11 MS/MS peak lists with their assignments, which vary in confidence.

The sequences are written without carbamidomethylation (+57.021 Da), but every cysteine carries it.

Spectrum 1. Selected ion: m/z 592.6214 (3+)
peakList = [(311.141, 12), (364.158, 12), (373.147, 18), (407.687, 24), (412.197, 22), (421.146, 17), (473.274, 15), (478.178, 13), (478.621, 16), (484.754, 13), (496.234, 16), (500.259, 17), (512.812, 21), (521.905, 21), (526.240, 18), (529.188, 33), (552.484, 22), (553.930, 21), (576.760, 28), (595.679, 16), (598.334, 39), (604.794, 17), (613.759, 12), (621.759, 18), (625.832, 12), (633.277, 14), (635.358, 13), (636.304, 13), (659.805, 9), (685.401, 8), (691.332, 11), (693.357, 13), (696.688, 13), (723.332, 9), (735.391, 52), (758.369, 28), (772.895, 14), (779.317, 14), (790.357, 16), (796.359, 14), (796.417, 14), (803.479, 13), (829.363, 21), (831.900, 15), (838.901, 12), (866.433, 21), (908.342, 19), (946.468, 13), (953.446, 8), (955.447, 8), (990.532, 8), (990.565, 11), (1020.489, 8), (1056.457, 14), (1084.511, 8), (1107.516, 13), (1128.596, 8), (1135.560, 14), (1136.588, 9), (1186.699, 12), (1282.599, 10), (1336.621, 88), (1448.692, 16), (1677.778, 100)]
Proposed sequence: VPMIHNM[Oxidation]AMHYLFR - fair, 80%; alternatively other - speculative, 20%
What each peak is: 598.334 is y4, 735.391 is y5, 866.433 is y6, 1084.511 is y8, 1448.692 is y11, 838.901 is y13^2+

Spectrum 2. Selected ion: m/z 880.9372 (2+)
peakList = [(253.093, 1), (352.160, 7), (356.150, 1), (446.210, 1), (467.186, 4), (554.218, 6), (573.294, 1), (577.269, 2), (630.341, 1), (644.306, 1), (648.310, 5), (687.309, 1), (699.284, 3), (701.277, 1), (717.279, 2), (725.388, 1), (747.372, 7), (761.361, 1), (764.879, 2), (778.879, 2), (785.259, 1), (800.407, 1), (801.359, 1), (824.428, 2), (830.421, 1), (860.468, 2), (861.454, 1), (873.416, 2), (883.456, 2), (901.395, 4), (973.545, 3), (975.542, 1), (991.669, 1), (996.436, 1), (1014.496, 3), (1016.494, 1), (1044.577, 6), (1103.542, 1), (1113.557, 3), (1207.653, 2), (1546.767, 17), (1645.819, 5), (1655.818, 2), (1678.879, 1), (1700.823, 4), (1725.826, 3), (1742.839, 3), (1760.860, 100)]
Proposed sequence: DVHDSYALLVAESWR - firm, 99%
Elemental formula: C79H117N21O25
What each peak is: 577.269 is y4, 648.310 is y5, 747.372 is y6, 860.468 is y7, 973.545 is y8, 1044.577 is y9, 1207.653 is y10, 1546.767 is y13, 1645.819 is y14, 352.160 is b3, 467.186 is b4, 554.218 is b5, 717.279 is b6, 901.395 is b8, 1014.496 is b9, 1113.557 is b10, 764.879 is y13-H2O^2+, 699.284 is b6-H2O, 1760.860 is precursor

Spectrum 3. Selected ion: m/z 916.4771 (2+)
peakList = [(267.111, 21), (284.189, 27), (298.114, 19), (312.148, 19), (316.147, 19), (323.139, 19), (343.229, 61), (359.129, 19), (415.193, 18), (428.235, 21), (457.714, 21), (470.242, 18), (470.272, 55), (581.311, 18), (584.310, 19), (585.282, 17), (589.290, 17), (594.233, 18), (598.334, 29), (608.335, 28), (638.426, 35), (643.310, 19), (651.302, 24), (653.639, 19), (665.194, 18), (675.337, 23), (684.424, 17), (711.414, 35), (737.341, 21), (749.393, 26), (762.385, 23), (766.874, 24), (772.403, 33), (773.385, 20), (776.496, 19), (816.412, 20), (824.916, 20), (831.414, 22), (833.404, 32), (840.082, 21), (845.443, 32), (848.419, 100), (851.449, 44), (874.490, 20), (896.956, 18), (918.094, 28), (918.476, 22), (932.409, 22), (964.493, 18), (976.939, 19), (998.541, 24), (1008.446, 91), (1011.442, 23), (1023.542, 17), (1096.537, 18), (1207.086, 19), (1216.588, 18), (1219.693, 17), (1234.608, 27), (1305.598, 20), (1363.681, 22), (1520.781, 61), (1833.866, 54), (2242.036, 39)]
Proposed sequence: AIVWQLLCSATDMPVK - good, 90%
Elemental formula: C82H134N20O23S2
What each peak is: 343.229 is y3, 589.290 is y5, 848.419 is y8, 1008.446 is y9, 1234.608 is y11, 284.189 is b3, 470.272 is b4, 598.334 is b5, 711.414 is b6, 1216.588 is y11-H2O, 581.311 is b5-NH3

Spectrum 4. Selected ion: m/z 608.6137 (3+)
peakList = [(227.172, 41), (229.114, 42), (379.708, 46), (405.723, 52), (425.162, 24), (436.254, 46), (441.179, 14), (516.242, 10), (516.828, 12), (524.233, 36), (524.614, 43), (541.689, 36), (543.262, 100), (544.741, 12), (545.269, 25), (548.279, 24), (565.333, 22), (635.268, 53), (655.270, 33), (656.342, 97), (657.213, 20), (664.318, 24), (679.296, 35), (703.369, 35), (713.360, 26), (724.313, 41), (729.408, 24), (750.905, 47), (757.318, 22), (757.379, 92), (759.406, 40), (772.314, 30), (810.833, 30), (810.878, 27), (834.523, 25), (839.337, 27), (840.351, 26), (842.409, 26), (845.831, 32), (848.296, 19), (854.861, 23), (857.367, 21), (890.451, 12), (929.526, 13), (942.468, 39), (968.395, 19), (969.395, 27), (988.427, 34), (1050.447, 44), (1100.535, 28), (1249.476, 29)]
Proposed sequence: IPTACITVEDAEMMSR - good, 90%
Elemental formula: C74H126N20O27S3
What each peak is: 524.233 is y4, 724.313 is y6, 839.337 is y7, 968.395 is y8, 543.262 is b5, 656.342 is b6, 757.379 is b7, 1100.535 is b10, 635.268 is y5-H2O

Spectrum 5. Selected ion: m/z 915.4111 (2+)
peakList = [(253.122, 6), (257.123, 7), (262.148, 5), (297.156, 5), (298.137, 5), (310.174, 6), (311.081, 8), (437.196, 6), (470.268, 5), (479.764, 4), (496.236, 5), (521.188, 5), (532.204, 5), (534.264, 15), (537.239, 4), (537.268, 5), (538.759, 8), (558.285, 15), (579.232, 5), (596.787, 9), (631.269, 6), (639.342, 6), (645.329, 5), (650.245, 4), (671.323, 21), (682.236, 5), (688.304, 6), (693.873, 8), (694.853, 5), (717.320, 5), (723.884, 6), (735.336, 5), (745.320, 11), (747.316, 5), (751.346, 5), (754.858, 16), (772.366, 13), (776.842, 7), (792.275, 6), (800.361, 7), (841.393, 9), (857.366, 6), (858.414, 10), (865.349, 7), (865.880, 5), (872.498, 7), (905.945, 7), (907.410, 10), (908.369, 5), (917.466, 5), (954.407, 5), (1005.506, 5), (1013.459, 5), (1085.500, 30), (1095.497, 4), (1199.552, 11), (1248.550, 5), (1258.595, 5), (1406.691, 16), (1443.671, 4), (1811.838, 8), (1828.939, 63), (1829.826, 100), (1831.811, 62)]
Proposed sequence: VCEELNPESTHPDFR - good, 90%
Elemental formula: C77H116N22O28S
What each peak is: 534.264 is y4, 671.323 is y5, 772.366 is y6, 1085.500 is y9, 1199.552 is y10, 865.880 is y14^2+, 631.269 is b5, 745.320 is b6, 841.393 is y7-H2O, 776.842 is y13-H2O^2+, 857.366 is y14-NH3^2+, 688.304 is b12-H2O^2+, 717.320 is a6, 532.204 is int. CEEL

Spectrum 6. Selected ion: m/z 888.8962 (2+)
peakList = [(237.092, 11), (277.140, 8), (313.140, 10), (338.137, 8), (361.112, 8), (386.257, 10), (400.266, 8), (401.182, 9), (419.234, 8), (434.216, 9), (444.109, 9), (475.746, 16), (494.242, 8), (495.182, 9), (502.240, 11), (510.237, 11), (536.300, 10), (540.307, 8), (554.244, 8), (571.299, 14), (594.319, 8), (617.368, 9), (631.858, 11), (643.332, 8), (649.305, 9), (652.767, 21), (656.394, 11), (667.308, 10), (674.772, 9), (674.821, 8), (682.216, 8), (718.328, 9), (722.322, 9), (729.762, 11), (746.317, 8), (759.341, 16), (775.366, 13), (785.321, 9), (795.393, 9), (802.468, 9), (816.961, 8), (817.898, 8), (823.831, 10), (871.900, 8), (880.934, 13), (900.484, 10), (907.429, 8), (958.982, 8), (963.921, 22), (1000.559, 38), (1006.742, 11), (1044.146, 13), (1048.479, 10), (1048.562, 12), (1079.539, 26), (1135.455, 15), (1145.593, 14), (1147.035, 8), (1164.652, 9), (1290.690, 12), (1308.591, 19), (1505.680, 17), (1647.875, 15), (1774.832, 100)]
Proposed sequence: AISEELDHALNDMTSM - good, 90%
Elemental formula: C72H117N19O29S2
What each peak is: 237.092 is y2, 338.137 is y3, 643.332 is b6, 1079.539 is b10, 1308.591 is b12

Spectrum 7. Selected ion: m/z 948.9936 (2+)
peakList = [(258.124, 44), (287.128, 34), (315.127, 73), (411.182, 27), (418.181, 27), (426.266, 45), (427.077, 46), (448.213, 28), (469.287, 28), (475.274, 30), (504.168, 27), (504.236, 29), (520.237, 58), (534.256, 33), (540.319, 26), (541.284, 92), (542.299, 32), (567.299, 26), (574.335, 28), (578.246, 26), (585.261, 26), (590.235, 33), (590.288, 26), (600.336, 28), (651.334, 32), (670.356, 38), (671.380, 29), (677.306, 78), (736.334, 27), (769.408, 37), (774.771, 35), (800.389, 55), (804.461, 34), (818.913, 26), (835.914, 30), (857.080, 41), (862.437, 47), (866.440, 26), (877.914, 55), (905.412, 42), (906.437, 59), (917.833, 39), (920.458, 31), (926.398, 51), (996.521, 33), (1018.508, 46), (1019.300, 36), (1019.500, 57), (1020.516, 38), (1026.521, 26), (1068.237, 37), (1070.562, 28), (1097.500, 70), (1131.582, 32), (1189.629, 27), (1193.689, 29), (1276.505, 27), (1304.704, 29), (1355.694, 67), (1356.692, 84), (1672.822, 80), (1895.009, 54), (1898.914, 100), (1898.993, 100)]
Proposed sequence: LLAQDPQILDISADQEK - firm, 99%
Elemental formula: C82H137N21O30
What each peak is: 590.288 is y5, 677.306 is y6, 905.412 is y8, 1018.508 is y9, 1131.582 is y10, 1356.692 is y12, 800.389 is y14^2+, 835.914 is y15^2+, 426.266 is b4, 541.284 is b5

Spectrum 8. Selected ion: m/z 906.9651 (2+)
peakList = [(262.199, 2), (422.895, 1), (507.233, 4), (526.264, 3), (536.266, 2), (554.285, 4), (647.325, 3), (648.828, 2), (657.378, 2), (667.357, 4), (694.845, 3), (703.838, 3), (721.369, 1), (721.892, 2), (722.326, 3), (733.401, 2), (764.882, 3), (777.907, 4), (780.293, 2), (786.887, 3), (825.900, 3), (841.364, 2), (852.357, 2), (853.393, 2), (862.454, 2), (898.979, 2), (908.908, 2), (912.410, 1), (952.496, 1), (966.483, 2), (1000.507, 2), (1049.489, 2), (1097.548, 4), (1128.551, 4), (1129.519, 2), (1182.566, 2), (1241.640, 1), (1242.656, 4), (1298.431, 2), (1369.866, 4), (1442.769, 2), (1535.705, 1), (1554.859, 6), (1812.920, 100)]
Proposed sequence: EEISLLEHEKESELK - good, 90%
Elemental formula: C78H129N19O30
What each peak is: 733.401 is y6, 862.454 is y7, 1128.551 is y9, 1241.640 is y10, 721.369 is y12^2+, 1554.859 is y13, 777.907 is y13^2+, 554.285 is b5-H2O, 667.357 is b6-H2O, 703.838 is b12-H2O^2+, 1535.705 is b13-H2O, 1812.920 is precursor

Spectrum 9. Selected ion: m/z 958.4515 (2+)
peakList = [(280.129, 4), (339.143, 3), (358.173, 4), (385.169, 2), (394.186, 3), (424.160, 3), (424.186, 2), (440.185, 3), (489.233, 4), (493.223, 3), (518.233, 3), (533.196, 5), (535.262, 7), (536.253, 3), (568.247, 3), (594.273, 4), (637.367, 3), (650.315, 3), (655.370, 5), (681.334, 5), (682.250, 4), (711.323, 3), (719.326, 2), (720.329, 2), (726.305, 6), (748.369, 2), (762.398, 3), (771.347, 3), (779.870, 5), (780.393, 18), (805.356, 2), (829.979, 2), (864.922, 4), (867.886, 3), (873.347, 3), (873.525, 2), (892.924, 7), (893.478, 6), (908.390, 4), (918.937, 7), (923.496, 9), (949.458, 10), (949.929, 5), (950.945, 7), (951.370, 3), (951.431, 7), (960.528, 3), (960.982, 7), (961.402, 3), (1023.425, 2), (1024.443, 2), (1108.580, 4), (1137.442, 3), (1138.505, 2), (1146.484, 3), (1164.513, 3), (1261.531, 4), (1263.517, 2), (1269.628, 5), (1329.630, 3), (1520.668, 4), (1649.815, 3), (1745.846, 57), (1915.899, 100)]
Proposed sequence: GGSHTIQVISGCEVGSDGR - good, 90%
Elemental formula: C76H126N26O30S
What each peak is: 719.326 is y7, 339.143 is b4, 440.185 is b5, 681.334 is b7, 780.393 is b8, 893.478 is b9, 535.262 is b6-H2O, 949.929 is precursor-NH3^2+

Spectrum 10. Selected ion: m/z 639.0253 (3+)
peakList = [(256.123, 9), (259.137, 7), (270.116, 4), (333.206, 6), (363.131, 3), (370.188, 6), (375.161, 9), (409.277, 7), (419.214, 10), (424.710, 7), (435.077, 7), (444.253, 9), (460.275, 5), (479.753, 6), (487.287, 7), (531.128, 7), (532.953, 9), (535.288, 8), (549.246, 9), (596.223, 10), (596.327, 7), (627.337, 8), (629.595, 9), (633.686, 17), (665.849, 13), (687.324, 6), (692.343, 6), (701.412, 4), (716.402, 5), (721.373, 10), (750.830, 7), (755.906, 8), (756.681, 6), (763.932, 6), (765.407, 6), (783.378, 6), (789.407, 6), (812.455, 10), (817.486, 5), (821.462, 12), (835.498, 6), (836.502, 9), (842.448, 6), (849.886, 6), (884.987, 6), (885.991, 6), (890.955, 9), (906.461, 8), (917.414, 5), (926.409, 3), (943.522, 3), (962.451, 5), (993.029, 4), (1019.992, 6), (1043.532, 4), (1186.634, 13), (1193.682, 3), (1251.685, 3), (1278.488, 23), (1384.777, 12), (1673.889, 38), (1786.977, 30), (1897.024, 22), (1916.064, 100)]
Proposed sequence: KLLETHIHNQGLAAIEK - firm, 99%
Elemental formula: C85H143N25O25
What each peak is: 460.275 is y4, 701.412 is y7, 943.522 is y9, 1193.682 is y11, 716.402 is y13^2+, 1673.889 is y15, 1786.977 is y16, 596.327 is y16^3+, 835.498 is b7, 1384.777 is b12, 763.932 is b14^2+, 884.987 is b16^2+, 812.455 is y8-NH3, 817.486 is b7-H2O, 535.288 is b9-NH3^2+, 627.337 is b11-H2O^2+

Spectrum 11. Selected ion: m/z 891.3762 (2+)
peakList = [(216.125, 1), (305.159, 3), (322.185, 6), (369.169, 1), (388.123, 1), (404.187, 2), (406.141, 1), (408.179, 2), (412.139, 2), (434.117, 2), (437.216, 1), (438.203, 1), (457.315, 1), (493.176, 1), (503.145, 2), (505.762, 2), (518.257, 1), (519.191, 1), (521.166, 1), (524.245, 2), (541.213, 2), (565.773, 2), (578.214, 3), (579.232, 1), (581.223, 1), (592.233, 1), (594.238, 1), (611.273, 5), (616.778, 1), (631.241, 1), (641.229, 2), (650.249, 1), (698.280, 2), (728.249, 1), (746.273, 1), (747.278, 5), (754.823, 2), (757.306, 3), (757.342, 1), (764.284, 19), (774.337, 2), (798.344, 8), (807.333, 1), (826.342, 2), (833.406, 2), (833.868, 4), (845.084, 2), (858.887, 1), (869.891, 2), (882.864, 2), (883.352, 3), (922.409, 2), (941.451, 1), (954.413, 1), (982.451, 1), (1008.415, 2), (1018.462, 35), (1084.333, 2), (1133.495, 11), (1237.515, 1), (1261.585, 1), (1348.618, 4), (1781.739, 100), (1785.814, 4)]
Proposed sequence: DASCSKDPFYSSDFR - firm, 99%
Elemental formula: C76H108N20O28S
What each peak is: 322.185 is y2, 437.216 is y3, 524.245 is y4, 611.273 is y5, 774.337 is y6, 1018.462 is y8, 1133.495 is y9, 1261.585 is y10, 1348.618 is y11, 754.823 is y12^2+, 798.344 is y13^2+, 833.868 is y14^2+, 521.166 is b5, 764.284 is b7, 1008.415 is b9, 305.159 is y2-NH3, 757.306 is y6-NH3, 631.241 is b6-H2O, 746.273 is b7-H2O, 882.864 is precursor-NH3^2+, 1781.739 is precursor, 406.141 is int. ASCS

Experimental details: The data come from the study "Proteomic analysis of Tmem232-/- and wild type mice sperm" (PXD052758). Biological source: Mus musculus. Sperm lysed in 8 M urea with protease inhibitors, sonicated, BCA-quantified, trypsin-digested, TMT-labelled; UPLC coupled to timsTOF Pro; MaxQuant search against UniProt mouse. Digestion enzyme: trypsin. Measurements were performed with timsTOF Pro as the instrument. Note that fragments of known charge are reported as if singly charged.